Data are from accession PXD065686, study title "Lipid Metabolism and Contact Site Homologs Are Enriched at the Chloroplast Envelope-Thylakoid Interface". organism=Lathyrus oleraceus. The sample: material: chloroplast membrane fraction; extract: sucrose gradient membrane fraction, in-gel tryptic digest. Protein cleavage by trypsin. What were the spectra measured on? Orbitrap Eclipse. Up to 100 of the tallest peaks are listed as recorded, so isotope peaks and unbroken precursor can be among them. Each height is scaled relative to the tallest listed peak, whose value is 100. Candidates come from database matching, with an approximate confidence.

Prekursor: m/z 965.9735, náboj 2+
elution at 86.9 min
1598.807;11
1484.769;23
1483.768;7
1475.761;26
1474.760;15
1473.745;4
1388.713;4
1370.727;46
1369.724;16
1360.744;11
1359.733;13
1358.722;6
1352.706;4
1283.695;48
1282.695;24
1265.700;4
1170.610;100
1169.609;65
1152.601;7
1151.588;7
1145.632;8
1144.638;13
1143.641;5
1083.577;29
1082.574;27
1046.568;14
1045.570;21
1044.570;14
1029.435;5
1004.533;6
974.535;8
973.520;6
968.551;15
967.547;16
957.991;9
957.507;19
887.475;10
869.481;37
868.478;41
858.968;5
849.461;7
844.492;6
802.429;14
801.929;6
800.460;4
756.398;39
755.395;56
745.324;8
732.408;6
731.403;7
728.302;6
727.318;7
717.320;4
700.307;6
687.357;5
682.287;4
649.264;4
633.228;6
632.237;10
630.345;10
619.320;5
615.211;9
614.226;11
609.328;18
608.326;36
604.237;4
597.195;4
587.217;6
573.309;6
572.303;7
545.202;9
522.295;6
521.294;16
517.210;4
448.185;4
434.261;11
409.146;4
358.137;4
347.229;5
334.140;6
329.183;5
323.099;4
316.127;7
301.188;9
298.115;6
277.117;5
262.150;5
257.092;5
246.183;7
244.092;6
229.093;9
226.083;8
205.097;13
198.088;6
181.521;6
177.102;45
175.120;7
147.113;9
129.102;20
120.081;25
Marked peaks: 147.11 [y1]; 246.18 [y2]; 347.23 [y3]; 434.26 [y4]; 521.29 [y5]; 608.33 [y6]; 755.40 [y7]; 868.48 [y8]; 1082.57 [y10]; 1169.61 [y11]; 1282.70 [y12]; 1369.72 [y13]; 1483.77 [y14]; 205.10 [b2]; 334.14 [b3]; 448.19 [b4]; 649.26 [b6]; 129.10 [y1-18]; 1151.59 [y11-18]; 1352.71 [y13-17]; 316.13 [b3-18]; 545.20 [b5-17]; 632.24 [b6-17]; 745.32 [b7-17]; 177.10 [a2]; 358.14 [int(ENN)]; 120.08 [F immonium]; 522.30 [y5+i]; 609.33 [y6+i]; 756.40 [y7+i]; 869.48 [y8+i]; 1083.58 [y10+i]; 1152.60 [y11-18+i]
Matches:
- GFENNSLSDVIFSSSTVK	0.99
Modified residues: none | Formula: C84H131N21O31 | Bond coverage: 15 of 17 | Protein's organism: Pisum sativum | Measured neutral mass: 1929.932 Da | Order not shown by the fragments: G1-F2, D9-V10